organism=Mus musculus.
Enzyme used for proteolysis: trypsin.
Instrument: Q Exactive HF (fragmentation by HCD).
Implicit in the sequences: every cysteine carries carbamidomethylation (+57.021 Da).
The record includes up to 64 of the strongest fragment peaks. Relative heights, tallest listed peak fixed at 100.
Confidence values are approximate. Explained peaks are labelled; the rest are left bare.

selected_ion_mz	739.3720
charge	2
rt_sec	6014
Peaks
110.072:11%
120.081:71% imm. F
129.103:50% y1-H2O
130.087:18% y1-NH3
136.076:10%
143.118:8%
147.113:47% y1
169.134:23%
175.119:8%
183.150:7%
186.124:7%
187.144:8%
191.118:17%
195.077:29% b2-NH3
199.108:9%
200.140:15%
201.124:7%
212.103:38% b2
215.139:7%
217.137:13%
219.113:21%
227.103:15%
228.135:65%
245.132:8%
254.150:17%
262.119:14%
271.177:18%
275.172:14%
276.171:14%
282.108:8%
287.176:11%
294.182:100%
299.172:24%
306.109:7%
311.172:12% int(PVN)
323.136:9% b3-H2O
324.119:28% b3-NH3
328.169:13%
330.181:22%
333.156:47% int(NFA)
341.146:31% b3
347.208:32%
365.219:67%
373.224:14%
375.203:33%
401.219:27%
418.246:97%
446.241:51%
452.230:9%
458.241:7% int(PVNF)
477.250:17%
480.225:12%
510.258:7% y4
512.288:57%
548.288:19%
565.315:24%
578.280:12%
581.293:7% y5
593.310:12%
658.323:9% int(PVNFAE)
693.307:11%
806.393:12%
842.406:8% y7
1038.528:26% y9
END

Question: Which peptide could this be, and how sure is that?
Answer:
* NPEVPVNFAEFSK | very strong

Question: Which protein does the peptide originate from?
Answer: High mobility group protein B3 (Hmgb3, O54879), residues 31 to 43.

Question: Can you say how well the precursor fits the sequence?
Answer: Since the calculated m/z is 739.3697, the error works out to +3.1 ppm.

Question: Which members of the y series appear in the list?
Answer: y1, y4, y5, y7 and y9.

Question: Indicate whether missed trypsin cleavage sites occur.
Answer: No site was missed.